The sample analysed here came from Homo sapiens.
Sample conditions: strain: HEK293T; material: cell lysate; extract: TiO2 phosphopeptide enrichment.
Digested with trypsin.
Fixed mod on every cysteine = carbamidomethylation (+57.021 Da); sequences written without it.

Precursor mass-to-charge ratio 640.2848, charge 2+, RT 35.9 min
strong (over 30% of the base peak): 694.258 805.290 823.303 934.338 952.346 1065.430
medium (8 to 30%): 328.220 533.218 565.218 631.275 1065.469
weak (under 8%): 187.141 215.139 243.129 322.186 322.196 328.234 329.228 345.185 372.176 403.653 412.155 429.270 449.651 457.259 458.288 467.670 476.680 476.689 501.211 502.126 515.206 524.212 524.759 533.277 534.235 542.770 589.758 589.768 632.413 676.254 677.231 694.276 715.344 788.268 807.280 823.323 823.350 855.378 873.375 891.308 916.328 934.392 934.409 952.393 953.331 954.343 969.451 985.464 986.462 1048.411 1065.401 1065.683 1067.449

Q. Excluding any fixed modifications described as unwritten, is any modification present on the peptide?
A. Yes, the following: phosphorylation on Y7.

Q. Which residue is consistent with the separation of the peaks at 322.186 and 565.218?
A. The gap equals 243.032 and corresponds to tyrosine (Y) with phosphorylation, which has a residue mass of 243.030.

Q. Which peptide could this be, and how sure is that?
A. TLLEEEY(+79.97)FR, 0.99

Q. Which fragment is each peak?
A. 187.141 = a2; 215.139 = b2; 322.186 = y2; 328.220 = b3; 372.176 = int(LEE); 412.155 = y5(2+); 429.270 = a4; 457.259 = b4; 467.670 = y6-H2O(2+); 476.680 = y6(2+); 524.212 = y7-H2O(2+); 533.218 = y7(2+); 565.218 = y3; 589.758 = y8(2+); 631.275 = p-H2O(2+); 676.254 = y4-H2O; 677.231 = y4-NH3; 694.258 = y4; 715.344 = b6; 805.290 = y5-H2O; 823.303 = y5; 934.338 = y6-H2O; 952.346 = y6; 1048.411 = y7-NH3; 1065.430 = y7

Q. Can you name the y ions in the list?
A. y2, y3, y4, y5, y6, y7 and y8.

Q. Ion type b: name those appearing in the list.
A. b2, b3, b4 and b6.

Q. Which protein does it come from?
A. DNA mismatch repair protein Msh6 (MSH6, P52701), residues 636 to 644.

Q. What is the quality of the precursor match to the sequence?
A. +1.3 ppm, based on a calculated m/z of 640.2839.